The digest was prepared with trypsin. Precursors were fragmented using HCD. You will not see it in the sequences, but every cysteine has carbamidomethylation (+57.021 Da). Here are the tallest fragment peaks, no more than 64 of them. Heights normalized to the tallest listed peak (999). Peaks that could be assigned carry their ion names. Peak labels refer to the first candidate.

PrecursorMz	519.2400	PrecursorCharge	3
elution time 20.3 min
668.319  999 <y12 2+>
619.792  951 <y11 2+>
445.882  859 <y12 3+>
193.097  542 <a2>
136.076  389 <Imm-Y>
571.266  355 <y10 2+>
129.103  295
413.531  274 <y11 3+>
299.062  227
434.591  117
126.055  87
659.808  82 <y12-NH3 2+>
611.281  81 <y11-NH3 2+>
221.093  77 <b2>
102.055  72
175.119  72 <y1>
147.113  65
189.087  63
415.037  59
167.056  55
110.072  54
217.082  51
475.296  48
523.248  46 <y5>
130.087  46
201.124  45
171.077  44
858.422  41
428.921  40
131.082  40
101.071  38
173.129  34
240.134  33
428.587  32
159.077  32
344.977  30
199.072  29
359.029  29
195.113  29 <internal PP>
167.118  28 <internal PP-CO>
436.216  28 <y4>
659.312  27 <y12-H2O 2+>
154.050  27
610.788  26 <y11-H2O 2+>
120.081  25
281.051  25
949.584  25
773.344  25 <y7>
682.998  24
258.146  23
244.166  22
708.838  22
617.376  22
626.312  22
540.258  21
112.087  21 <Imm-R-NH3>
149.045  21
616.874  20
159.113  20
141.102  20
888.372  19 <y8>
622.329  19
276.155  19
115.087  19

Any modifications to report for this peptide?
No modification to report.

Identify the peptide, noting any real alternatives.
GYPPPRDSYSSSSR
Estimated probability: 0.90